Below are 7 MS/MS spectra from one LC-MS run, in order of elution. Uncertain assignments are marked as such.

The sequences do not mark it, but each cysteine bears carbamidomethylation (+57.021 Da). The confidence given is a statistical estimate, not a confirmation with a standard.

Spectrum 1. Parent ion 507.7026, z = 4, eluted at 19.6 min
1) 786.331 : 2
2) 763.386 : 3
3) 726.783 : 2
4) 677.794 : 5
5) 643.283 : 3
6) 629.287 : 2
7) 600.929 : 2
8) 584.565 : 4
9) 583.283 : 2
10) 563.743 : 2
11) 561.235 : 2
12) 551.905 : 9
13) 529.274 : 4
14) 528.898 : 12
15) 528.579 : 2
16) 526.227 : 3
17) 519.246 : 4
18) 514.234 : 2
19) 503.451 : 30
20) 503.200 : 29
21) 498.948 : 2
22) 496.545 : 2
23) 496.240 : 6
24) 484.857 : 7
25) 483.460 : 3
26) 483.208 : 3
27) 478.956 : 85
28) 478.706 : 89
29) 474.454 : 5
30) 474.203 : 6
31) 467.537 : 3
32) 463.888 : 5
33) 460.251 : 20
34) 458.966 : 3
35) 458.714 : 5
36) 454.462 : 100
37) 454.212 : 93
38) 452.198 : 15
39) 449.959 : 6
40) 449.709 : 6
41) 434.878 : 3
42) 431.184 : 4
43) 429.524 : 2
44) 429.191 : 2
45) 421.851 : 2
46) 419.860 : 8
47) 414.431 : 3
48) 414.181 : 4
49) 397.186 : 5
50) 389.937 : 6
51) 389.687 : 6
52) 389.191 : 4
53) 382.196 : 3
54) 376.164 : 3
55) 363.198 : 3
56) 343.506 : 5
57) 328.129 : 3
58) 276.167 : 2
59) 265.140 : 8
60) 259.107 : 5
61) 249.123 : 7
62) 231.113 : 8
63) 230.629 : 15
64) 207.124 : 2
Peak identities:
230.629: y(4)(2+)
249.123: a(2)
259.107: b(2)-18
265.140: y(5)-98(2+)
276.167: y(2)
363.198: y(3)
376.164: y(9)(3+)
382.196: y(7)-98(2+)
421.851: y(10)(3+)
431.184: y(7)(2+)
460.251: y(4)
467.537: y(11)(3+)
483.208: p-98(4+)
483.460: p-98(4+) iso1
496.545: y(12)(3+)
503.200: p-18(4+)
503.451: p-17(4+)
528.898: y(13)(3+)
529.274: y(5)-98
563.743: y(9)(2+)
583.283: y(10)-98(2+)
584.565: y(14)(3+)
763.386: y(7)-98
Hits:
1. EFS[Phospho]PSHHHQPHS[Phospho]PSTR | medium, 80%
2. EFSPS[Phospho]HHHQPHS[Phospho]PSTR | very low, 15%
Measured neutral mass: 2026.781 Da

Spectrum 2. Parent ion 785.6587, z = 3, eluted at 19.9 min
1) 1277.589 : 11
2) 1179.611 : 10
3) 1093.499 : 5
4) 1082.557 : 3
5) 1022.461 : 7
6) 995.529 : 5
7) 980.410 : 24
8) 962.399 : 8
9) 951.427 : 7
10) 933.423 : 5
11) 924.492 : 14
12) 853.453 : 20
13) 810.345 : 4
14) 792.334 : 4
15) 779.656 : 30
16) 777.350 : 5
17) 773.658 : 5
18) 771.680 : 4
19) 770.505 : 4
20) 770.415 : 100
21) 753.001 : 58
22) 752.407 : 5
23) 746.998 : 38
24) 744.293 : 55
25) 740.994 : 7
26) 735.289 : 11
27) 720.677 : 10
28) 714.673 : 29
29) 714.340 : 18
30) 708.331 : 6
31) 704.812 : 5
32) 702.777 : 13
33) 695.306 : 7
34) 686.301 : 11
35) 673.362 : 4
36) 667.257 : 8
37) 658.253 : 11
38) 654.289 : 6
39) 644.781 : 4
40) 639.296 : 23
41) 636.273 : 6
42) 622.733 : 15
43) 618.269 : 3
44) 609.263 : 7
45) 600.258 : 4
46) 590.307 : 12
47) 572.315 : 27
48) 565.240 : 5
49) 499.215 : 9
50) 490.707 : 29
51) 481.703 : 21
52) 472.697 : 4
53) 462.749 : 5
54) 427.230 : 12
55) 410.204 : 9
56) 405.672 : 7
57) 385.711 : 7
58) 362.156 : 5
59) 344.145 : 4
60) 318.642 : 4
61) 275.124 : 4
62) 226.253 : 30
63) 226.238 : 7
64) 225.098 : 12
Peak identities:
225.098: b(2)
275.124: HH internal
318.642: b(5)(2+)
344.145: b(3)-18
362.156: b(3)
385.711: y(8)(2+)
405.672: b(7)(2+)
427.230: y(9)-98(2+)
462.749: y(10)-98(2+)
490.707: b(9)-98(2+)
499.215: b(4)
572.315: y(6)
590.307: y(13)-98(2+)
618.269: b(5)-18
622.733: b(11)-18(2+)
636.273: b(5)
639.296: y(13)(2+)
658.253: b(12)-18(2+)
667.257: b(12)(2+)
673.362: y(7)
702.777: b(13)(2+)
744.293: b(14)-98(2+)
752.407: y(8)-18
753.001: p-98(3+)
770.415: y(8)
779.656: p-18(3+)
792.334: b(7)-18
810.345: b(7)
853.453: y(9)-98
924.492: y(10)-98
933.423: y(9)-18
951.427: y(9)
980.410: b(9)-98
995.529: y(11)-98
1022.461: y(10)
1082.557: y(12)-98
1093.499: y(11)
1179.611: y(13)-98
1277.589: y(13)
Hits:
1. HSHHHSSS[Phospho]TPSAAT[Phospho]PTPTAGAR | low, 40%
2. HSHHHSSST[Phospho]PSAAT[Phospho]PTPTAGAR | low, 40%
3. HSHHHS[Phospho]SSTPSAAT[Phospho]PTPTAGAR | very low, 10%
4. HSHHHSS[Phospho]STPSAAT[Phospho]PTPTAGAR | very low, 5%
Measured neutral mass: 2353.954 Da

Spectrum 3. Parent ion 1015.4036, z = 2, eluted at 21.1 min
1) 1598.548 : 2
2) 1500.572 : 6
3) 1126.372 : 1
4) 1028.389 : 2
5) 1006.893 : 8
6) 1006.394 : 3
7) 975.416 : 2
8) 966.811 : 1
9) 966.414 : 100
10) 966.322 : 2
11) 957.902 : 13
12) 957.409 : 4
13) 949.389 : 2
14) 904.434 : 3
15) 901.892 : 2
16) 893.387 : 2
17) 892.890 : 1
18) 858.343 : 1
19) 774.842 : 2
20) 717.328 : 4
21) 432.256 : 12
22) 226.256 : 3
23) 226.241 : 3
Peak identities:
432.256: y(3)
957.409: y(8)
966.414: p-98(2+)
1006.394: p-18(2+)
1006.893: p-17(2+)
1500.572: b(13)-98
1598.548: b(13)
Hits:
1. QQFQSM[Oxidation]M[Oxidation]CMIS[Phospho]GGKER | very low, 25%
2. QQFQSM[Oxidation]MCM[Oxidation]IS[Phospho]GGKER | very low, 15%
3. QQFQSMM[Oxidation]CM[Oxidation]IS[Phospho]GGKER | very low, 10%
4. QQFQS[Phospho]M[Oxidation]M[Oxidation]CMISGGKER | very low, 5%
Measured neutral mass: 2028.793 Da

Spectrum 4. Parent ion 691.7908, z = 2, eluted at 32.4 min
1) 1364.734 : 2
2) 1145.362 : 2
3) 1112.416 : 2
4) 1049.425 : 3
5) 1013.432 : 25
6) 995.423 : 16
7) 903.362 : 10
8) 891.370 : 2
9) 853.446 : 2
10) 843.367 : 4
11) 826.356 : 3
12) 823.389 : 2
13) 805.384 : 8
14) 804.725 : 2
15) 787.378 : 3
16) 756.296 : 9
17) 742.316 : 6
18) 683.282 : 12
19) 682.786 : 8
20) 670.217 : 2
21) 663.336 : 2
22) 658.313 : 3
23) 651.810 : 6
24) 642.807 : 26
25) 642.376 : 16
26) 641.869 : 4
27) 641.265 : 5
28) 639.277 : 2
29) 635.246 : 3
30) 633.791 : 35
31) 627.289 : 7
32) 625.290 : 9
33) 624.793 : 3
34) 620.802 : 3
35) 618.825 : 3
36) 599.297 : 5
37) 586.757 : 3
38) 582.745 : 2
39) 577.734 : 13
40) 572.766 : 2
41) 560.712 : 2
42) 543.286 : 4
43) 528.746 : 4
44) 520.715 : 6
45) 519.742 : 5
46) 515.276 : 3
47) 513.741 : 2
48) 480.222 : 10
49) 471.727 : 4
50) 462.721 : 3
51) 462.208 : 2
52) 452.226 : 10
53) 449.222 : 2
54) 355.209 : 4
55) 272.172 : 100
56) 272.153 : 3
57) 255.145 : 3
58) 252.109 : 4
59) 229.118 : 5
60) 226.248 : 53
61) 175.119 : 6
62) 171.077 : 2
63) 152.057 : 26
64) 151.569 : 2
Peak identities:
175.119: y(1)
229.118: b(2)
252.109: NH internal
255.145: y(2)-17
272.153: y(5)-98(2+)
272.172: y(2)
355.209: y(3)-98
452.226: a(4)
462.208: b(4)-18
471.727: y(8)-98(2+)
480.222: b(4)
520.715: y(8)(2+)
528.746: y(9)-98(2+)
543.286: y(5)-98
577.734: y(9)(2+)
599.297: a(5)
627.289: b(5)
635.246: y(10)(2+)
641.265: y(5)
642.807: p-98(2+)
658.313: y(6)-98
682.786: p-18(2+)
683.282: p-17(2+)
742.316: b(6)
756.296: y(6)
805.384: y(7)-98
843.367: b(7)
903.362: y(7)
1013.432: b(9)-98
Hits:
1. LDNHFDTST[Phospho]PR | fairly high, 95%
Chemical formula: C55H84N17O23P; Measured neutral mass: 1381.567 Da; Order taken from the database: S8-T9

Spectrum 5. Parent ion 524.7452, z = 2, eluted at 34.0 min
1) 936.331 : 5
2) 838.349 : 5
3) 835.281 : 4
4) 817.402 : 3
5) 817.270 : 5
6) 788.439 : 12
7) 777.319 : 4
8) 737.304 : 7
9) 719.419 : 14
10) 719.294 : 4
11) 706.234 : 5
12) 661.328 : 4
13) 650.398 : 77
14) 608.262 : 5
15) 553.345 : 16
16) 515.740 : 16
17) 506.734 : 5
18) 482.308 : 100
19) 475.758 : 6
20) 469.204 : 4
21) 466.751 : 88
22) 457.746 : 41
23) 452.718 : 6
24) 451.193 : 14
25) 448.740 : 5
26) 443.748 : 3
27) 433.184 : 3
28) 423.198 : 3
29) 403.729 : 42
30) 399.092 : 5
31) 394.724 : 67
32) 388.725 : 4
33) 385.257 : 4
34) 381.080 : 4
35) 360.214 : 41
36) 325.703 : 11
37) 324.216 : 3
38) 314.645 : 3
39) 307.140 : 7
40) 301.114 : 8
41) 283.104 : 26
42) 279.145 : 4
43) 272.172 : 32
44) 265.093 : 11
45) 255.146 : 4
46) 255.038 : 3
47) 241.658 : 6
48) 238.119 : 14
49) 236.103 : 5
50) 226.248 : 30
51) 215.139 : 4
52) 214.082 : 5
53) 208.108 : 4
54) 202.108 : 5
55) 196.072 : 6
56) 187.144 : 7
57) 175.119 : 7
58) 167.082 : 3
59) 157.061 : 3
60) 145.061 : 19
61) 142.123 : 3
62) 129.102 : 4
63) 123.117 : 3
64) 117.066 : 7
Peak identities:
117.066: a(2)
145.061: b(2)
175.119: y(1)
214.082: b(3)-18
255.038: SS[Phospho] internal
255.146: y(2)-17
272.172: y(2)
301.114: b(4)-98
325.703: y(6)(2+)
360.214: y(7)-98(2+)
381.080: b(4)-18
385.257: y(3)
399.092: b(4)
403.729: y(8)-98(2+)
452.718: y(8)(2+)
469.204: b(6)-98
475.758: p-98(2+)
482.308: y(4)
515.740: p-18(2+)
553.345: y(5)
650.398: y(6)
719.419: y(7)-98
777.319: b(8)
817.402: y(7)
Hits:
1. GSSS[Phospho]PAPLPR | high, 99%
Chemical formula: C41H70N13O17P; Measured neutral mass: 1047.476 Da; Order taken from the database: G1-S2

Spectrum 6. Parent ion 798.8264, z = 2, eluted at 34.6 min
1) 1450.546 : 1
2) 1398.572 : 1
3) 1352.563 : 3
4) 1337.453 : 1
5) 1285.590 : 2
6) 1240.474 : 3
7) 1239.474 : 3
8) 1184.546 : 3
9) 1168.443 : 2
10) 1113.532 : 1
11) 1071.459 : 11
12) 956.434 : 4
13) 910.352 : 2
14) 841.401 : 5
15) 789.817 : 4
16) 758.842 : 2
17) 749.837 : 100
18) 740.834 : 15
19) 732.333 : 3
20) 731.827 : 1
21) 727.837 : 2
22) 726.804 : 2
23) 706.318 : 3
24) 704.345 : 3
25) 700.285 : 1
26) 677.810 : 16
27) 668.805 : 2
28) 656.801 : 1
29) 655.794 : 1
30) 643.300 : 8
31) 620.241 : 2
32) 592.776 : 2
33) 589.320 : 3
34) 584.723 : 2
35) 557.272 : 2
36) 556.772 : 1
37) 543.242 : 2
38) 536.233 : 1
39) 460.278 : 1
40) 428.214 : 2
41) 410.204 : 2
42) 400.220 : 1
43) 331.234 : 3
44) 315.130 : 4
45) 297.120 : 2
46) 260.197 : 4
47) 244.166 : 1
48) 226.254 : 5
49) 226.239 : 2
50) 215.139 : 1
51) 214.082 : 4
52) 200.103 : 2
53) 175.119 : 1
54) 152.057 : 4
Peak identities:
214.082: b(3)-98
215.139: TI internal
260.197: y(2)
315.130: b(4)-98
331.234: y(3)
428.214: b(5)-98
460.278: y(4)
536.233: y(9)(2+)
543.242: b(6)-98
584.723: b(11)-98(2+)
589.320: y(5)
592.776: y(10)(2+)
620.241: b(12)-98(2+)
643.300: y(11)(2+)
677.810: y(12)-98(2+)
704.345: y(6)
706.318: y(13)-98(2+)
726.804: y(12)(2+)
749.837: p-98(2+)
789.817: p-18(2+)
841.401: y(7)
910.352: b(9)-98
956.434: y(8)
1071.459: y(9)
1168.443: b(11)-98
1184.546: y(10)
1239.474: b(12)-98
1240.474: b(12)-98 iso1
1285.590: y(11)
1337.453: b(12)
1352.563: b(13)-98
1450.546: b(13)
Hits:
1. SGS[Phospho]TIDDHDEEALK | high, 98%
Chemical formula: C61H98N17O31P; Measured neutral mass: 1595.638 Da; Order taken from the database: S1-G2

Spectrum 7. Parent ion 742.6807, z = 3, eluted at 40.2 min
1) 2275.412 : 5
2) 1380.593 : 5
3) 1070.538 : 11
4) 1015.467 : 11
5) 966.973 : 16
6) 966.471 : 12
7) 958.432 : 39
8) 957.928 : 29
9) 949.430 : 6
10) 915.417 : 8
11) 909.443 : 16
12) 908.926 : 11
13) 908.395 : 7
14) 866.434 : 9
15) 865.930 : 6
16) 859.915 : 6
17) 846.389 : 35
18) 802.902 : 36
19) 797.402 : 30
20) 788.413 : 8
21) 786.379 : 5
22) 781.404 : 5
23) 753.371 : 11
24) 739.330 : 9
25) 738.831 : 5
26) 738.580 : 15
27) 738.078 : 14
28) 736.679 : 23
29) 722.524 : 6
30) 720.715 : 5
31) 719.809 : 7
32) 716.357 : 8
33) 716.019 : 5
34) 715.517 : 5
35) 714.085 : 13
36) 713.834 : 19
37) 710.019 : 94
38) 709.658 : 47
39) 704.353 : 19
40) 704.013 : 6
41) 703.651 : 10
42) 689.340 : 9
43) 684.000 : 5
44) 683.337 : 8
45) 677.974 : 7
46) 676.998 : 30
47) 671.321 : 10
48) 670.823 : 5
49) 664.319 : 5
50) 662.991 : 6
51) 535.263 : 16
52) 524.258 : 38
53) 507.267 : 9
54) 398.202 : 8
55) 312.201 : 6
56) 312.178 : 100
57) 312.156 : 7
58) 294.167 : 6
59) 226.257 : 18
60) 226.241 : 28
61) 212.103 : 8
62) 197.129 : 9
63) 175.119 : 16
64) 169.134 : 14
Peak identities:
169.134: a(2)
175.119: y(1)
197.129: b(2)
212.103: PN internal
294.167: y(2)-18
312.178: y(2)
398.202: b(4)
507.267: a(5)
524.258: y(4)
535.263: b(5)
664.319: y(6)-98
670.823: y(12)-98(2+)
709.658: y(18)(3+)
710.019: p-98(3+)
719.809: y(12)(2+)
736.679: p-18(3+)
788.413: b(7)
797.402: y(14)-98(2+)
802.902: b(15)-98(2+)
846.389: y(14)(2+)
865.930: y(15)-98(2+)
866.434: y(15)-98(2+) iso1
909.443: y(16)-98(2+)
957.928: b(17)(2+)
958.432: y(16)(2+)
966.471: y(17)-98(2+)
966.973: y(17)-98(2+) iso1
Hits:
1. VPNSHPRPPVYGYGT[Phospho]PDHR | high, 99%
Chemical formula: C96H141N30O30P; Measured neutral mass: 2225.020 Da; Order taken from the database: P6-R7, P8-T15, P16-D17

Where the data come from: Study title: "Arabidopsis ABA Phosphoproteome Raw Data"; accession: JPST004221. The sample is from Arabidopsis thaliana. Experimental condition: strain: Col-0; genotype: wild type; material: root; treatment: abscisic acid (ABA); dose: 50 µM; time: 0 min; extract: phosphopeptide enrichment (HAMMOC). The protease used was trypsin. The instrument in this experiment was Q Exactive; ions were fragmented by HCD.